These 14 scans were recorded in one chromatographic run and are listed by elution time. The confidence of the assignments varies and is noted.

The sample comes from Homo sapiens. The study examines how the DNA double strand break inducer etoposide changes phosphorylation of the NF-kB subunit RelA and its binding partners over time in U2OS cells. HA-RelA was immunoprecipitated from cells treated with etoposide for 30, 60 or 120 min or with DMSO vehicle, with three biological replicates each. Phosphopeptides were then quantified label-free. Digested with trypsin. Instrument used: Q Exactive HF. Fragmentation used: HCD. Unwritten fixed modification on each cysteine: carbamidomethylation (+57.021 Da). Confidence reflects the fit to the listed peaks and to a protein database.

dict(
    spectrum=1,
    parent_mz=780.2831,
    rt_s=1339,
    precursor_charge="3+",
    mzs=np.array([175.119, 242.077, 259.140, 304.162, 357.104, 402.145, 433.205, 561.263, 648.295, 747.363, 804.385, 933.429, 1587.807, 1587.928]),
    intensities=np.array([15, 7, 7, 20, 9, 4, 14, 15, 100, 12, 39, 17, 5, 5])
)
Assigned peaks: 175.119: y1 | 304.162: y2 | 433.205: y3 | 561.263: y4 | 648.295: y5 | 747.363: y6 | 804.385: y7 | 933.429: y8 | 402.145: b4
Best candidate: SGPCSSSSDSDS(+79.97)GDEGVSQEER (15%); else SGPCSSSSDS(+79.97)DSGDEGVSQEER (15%); else SGPCSSS(+79.97)SDSDSGDEGVSQEER (15%); else SGPCSSSS(+79.97)DSDSGDEGVSQEER (15%)
The peaks do not settle the modification site.
Precursor neutral mass: 2337.827 Da

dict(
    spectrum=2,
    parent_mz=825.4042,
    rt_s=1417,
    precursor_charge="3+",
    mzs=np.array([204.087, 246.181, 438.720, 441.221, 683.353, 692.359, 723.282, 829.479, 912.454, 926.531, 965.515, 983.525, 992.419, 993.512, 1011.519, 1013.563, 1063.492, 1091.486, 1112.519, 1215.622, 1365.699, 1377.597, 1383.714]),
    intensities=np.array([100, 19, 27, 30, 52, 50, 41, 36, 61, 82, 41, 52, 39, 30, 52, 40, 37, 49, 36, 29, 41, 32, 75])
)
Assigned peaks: 246.181: y2 | 829.479: y7 | 926.531: y8 | 1013.563: y9 | 1215.622: y11 | 1383.714: y13 | 692.359: y13++ | 723.282: b6 | 992.419: b9 | 1091.486: b10 | 1365.699: y13-H2O | 683.353: y13-H2O++ | 441.221: b4-H3PO4 | 993.512: b10-H3PO4 | 1063.492: a10
Best candidate: RSS(+79.97)QPSPTAVPASDSPPTKQEVK (45%); else RS(+79.97)SQPSPTAVPASDSPPTKQEVK (35%); else RSSQPS(+79.97)PTAVPASDSPPTKQEVK (10%)
The peaks do not settle the modification site.
Protein's organism: Homo sapiens
Precursor neutral mass: 2473.191 Da

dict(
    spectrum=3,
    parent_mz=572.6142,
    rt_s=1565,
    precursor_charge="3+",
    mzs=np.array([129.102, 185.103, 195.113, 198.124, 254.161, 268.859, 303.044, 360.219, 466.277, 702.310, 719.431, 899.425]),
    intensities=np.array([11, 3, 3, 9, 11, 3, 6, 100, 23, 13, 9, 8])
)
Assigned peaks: 466.277: y4 | 719.431: y6 | 360.219: y6++ | 254.161: y2-H2O | 198.124: b2-H3PO4 | 899.425: b9-H3PO4 | 195.113: int. PP
Best candidate: KS(+79.97)PFSGPTDPRPPPR (55%)
Precursor neutral mass: 1714.821 Da

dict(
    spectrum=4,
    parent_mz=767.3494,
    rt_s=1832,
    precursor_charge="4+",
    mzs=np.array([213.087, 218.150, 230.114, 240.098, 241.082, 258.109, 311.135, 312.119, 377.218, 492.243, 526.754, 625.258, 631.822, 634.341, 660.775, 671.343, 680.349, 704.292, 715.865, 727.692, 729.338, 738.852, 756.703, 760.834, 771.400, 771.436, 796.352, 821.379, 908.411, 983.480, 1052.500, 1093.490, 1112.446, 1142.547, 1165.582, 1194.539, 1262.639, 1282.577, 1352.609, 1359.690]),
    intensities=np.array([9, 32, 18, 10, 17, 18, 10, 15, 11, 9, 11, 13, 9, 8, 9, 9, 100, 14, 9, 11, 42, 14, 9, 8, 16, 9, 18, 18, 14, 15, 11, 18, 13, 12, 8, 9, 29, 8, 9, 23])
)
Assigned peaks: 218.150: y2 | 634.341: y6 | 771.400: y7 | 983.480: y9 | 492.243: y9++ | 729.338: y13++ | 258.109: b2 | 1052.500: y10-H3PO4 | 526.754: y10-H3PO4++ | 1165.582: y11-H3PO4 | 1262.639: y12-H3PO4 | 631.822: y12-H3PO4++ | 1359.690: y13-H3PO4 | 680.349: y13-H3PO4++ | 715.865: y14-H3PO4++ | 240.098: b2-H2O | 241.082: b2-NH3 | 311.135: b3-H2O | 312.119: b3-NH3 | 1112.446: b11-H2O | 625.258: b12-H2O++ | 660.775: b13-H2O++ | 704.292: b14-H2O++ | 760.834: b15-H2O++ | 796.352: b16-H2O++ | 230.114: a2 | 213.087: int. PD
Best candidate: QEASTGQSPEDHASLAPPLS(+79.97)PDHSSLEAK (90%)
Molecular formula: C125H197N36O52P
Monoisotopic mass: 3065.3615 Da
Precursor mass error: +2.3 ppm
Protein's organism: Homo sapiens
Precursor neutral mass: 3065.368 Da

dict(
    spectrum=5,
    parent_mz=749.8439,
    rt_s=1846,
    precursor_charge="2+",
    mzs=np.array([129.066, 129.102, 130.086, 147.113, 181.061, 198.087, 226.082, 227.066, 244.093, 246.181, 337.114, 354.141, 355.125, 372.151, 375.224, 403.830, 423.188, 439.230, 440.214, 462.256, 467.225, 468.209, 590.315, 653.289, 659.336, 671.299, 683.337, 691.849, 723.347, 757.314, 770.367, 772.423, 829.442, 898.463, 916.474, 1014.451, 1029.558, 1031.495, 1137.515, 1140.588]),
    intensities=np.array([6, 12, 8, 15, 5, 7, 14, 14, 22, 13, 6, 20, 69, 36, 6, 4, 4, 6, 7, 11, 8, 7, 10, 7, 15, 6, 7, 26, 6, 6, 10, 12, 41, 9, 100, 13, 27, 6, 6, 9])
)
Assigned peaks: 147.113: y1 | 246.181: y2 | 375.224: y3 | 462.256: y4 | 590.315: y5 | 757.314: y6 | 1014.451: y9 | 244.093: b2 | 372.151: b3 | 129.102: y1-H2O | 130.086: y1-NH3 | 659.336: y6-H3PO4 | 772.423: y7-H3PO4 | 829.442: y8-H3PO4 | 916.474: y9-H3PO4 | 1029.558: y10-H3PO4 | 226.082: b2-H2O | 227.066: b2-NH3 | 354.141: b3-H2O | 355.125: b3-NH3 | 467.225: b4-H2O | 468.209: b4-NH3
Best candidate: QDQISGLS(+79.97)QSEVK (99%)
Molecular formula: C58H100N17O27P
Monoisotopic mass: 1497.6712 Da
Precursor mass error: +1.4 ppm
Protein's organism: Homo sapiens
Precursor neutral mass: 1497.673 Da

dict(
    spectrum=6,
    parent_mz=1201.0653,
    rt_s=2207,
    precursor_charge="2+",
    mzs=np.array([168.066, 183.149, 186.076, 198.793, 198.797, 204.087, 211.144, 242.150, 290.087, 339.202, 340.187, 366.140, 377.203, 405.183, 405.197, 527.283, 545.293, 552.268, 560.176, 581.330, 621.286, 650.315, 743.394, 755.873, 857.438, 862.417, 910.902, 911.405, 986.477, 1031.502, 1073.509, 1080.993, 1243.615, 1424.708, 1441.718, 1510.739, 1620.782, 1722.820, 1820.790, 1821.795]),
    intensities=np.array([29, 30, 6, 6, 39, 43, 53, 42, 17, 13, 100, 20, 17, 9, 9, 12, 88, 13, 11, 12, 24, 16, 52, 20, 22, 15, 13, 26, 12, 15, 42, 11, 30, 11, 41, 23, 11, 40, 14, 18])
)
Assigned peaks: 377.203: y3 | 545.293: y5 | 743.394: y7 | 857.438: y8 | 986.477: y9 | 1073.509: y10 | 1243.615: y12 | 1441.718: y14 | 1820.790: y17 | 910.902: y17++ | 242.150: b2 | 339.202: b3 | 581.330: b5 | 527.283: y5-H2O | 1510.739: y15-H3PO4 | 755.873: y15-H3PO4++ | 1722.820: y17-H3PO4 | 1031.502: y20-H3PO4++ | 183.149: int. PL-CO | 211.144: int. PL | 340.187: int. PLE | 552.268: int. PLEPD | 911.405: y17++ M+1 | 1821.795: y17 M+1
Best candidate: IQPLEPDS(+79.97)PTGLSENPTPATEK (99%)
Molecular formula: C100H162N25O41P
Monoisotopic mass: 2400.1098 Da
Precursor mass error: +2.6 ppm
Protein's organism: Homo sapiens
Precursor neutral mass: 2400.116 Da

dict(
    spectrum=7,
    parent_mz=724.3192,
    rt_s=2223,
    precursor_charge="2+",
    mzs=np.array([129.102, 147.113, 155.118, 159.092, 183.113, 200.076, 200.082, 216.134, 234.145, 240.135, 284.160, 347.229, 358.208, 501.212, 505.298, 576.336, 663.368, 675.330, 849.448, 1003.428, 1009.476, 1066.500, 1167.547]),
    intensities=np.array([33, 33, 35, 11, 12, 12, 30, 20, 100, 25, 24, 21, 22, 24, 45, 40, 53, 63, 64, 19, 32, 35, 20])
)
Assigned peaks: 147.113: y1 | 234.145: y2 | 347.229: y3 | 505.298: y5 | 576.336: y6 | 663.368: y7 | 849.448: y8 | 1009.476: y9 | 1066.500: y10 | 1167.547: y11 | 129.102: y1-H2O | 216.134: y2-H2O | 183.113: b2-H3PO4 | 284.160: b3-H3PO4 | 501.212: b5-H3PO4 | 1003.428: b10-H3PO4 | 675.330: prec-H3PO4++ | 159.092: W immonium
Best candidate: S(+79.97)LTGCWSAGTISK (99%)
Molecular formula: C58H95N16O23PS
Monoisotopic mass: 1446.6214 Da
Precursor mass error: +1.7 ppm
Protein's organism: Homo sapiens
Precursor neutral mass: 1446.624 Da

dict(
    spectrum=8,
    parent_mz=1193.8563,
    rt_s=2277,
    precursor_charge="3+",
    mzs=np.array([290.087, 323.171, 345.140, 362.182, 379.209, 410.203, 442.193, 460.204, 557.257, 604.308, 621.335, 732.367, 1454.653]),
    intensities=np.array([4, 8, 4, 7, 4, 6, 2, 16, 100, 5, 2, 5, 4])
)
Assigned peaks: 460.204: y4 | 557.257: y5 | 379.209: b3 | 621.335: b5 | 345.140: y3-H2O | 442.193: y4-H2O | 362.182: b3-NH3 | 604.308: b5-NH3 | 732.367: b7-NH3 | 323.171: int. QPP | 410.203: int. PPQS
Best candidate: QLHLEGAS(+79.97)LELSDDDTESKTSDVNETQPPQSE (10%); else QLHLEGASLELSDDDTESKTS(+79.97)DVNETQPPQSE (10%); else QLHLEGASLELSDDDTES(+79.97)KTSDVNETQPPQSE (10%); else QLHLEGASLELS(+79.97)DDDTESKTSDVNETQPPQSE (10%)
The peaks do not settle the modification site.
Precursor neutral mass: 3578.547 Da

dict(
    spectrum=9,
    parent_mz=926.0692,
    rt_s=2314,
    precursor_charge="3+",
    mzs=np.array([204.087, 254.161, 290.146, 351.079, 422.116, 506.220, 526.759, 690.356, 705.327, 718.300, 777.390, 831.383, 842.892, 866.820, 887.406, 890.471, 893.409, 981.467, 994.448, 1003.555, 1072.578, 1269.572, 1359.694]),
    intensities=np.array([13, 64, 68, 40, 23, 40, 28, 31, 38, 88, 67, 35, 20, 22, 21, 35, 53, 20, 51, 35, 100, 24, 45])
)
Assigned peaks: 290.146: y2 | 506.220: y4 | 718.300: y6 | 831.383: y7 | 994.448: y8 | 1269.572: y10 | 254.161: b2 | 526.759: b9-H3PO4++ | 705.327: b12-H3PO4++ | 842.892: b14-H3PO4++ | 893.409: prec-H3PO4+++
Best candidate: RPSDRELS(+79.97)EPMEFQYLPDTDDR (55%); else RPS(+79.97)DRELSEPMEFQYLPDTDDR (35%)
The peaks do not settle the modification site.
Protein's organism: Homo sapiens
Precursor neutral mass: 2775.186 Da

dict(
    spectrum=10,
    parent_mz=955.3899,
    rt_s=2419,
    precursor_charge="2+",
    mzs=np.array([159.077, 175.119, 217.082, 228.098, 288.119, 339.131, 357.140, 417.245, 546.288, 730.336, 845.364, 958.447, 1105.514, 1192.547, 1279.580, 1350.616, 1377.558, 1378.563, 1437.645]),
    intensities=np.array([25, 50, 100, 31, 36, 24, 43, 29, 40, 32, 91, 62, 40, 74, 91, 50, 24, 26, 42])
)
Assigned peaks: 175.119: y1 | 417.245: y3 | 546.288: y4 | 1377.558: y11 | 217.082: b2 | 288.119: b3 | 730.336: y6-H3PO4 | 845.364: y7-H3PO4 | 958.447: y8-H3PO4 | 1105.514: y9-H3PO4 | 1192.547: y10-H3PO4 | 1279.580: y11-H3PO4 | 1350.616: y12-H3PO4 | 1437.645: y13-H3PO4 | 357.140: b4-H2O | 159.077: int. AS | 1378.563: y11 M+1
Best candidate: TDASSASSFLDS(+79.97)DELER (99%)
Molecular formula: C74H117N20O37P
Monoisotopic mass: 1908.7626 Da
Precursor mass error: +1.4 ppm
Protein's organism: Homo sapiens
Precursor neutral mass: 1908.765 Da

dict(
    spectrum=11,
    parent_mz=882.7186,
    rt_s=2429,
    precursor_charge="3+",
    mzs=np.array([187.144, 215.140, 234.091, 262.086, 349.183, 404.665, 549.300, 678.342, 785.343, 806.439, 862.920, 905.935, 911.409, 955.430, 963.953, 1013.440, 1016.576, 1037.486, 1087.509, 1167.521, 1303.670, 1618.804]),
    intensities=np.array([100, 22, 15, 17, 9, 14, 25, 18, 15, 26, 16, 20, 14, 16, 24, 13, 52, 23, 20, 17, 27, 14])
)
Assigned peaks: 349.183: y3 | 549.300: y5 | 678.342: y6 | 806.439: y7 | 1016.576: y9 | 911.409: y16++ | 215.140: b2 | 1303.670: y12-H3PO4 | 905.935: y17-H3PO4++ | 1087.509: y20-H3PO4++ | 1167.521: y21-H3PO4++ | 187.144: a2 | 234.091: int. CT-CO | 262.086: int. CT
Best candidate: TICTFDSSGFESMS(+79.97)PIKETVSSR (75%); else TICTFDSSGFES(+79.97)MSPIKETVSSR (10%)
The peaks do not settle the modification site.
Protein's organism: Homo sapiens
Precursor neutral mass: 2645.134 Da

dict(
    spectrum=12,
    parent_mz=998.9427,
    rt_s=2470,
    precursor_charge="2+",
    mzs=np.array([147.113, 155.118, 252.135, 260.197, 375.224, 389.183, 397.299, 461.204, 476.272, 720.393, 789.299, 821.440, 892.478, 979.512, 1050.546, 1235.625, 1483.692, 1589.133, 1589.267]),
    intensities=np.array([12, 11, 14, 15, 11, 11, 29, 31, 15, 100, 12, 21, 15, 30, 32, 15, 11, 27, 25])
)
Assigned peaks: 147.113: y1 | 260.197: y2 | 375.224: y3 | 476.272: y4 | 720.393: y6 | 821.440: y7 | 892.478: y8 | 979.512: y9 | 1050.546: y10 | 1235.625: y12 | 461.204: int. PFTD
Best candidate: LSS(+79.97)FSCGQASATPFTDIK (40%); else LS(+79.97)SFSCGQASATPFTDIK (35%); else LSSFS(+79.97)CGQASATPFTDIK (25%)
The peaks do not settle the modification site.
Protein's organism: Homo sapiens
Precursor neutral mass: 1995.871 Da

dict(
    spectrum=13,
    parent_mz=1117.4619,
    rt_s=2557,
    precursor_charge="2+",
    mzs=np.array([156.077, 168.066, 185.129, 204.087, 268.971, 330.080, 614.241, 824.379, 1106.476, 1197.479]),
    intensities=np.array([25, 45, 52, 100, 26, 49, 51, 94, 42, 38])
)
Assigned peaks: 156.077: y1 | 614.241: y5 | 824.379: y7 | 185.129: b2 | 1197.479: y11-H3PO4
Best candidate: ALASNTSFFSGCS(+79.97)PIEEEAH (80%); else ALASNTSFFS(+79.97)GCSPIEEEAH (10%)
The peaks do not settle the modification site.
Precursor neutral mass: 2232.909 Da

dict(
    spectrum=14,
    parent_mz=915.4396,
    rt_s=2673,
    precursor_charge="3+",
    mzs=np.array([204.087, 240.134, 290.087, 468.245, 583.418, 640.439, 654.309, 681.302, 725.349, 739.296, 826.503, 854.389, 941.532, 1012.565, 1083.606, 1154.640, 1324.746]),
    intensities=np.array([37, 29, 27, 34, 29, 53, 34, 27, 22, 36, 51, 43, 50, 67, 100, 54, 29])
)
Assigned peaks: 583.418: y5 | 640.439: y6 | 826.503: y8 | 941.532: y9 | 1012.565: y10 | 1083.606: y11 | 1154.640: y12 | 1324.746: y14 | 240.134: b3 | 468.245: b5 | 654.309: b7 | 725.349: b8 | 854.389: b9
Best candidate: APAVEADAESS(+79.97)PSQGLAAADGEGPLLLK (70%); else APAVEADAESSPS(+79.97)QGLAAADGEGPLLLK (15%); else APAVEADAES(+79.97)SPSQGLAAADGEGPLLLK (5%)
The peaks do not settle the modification site.
Protein's organism: Homo sapiens
Precursor neutral mass: 2743.297 Da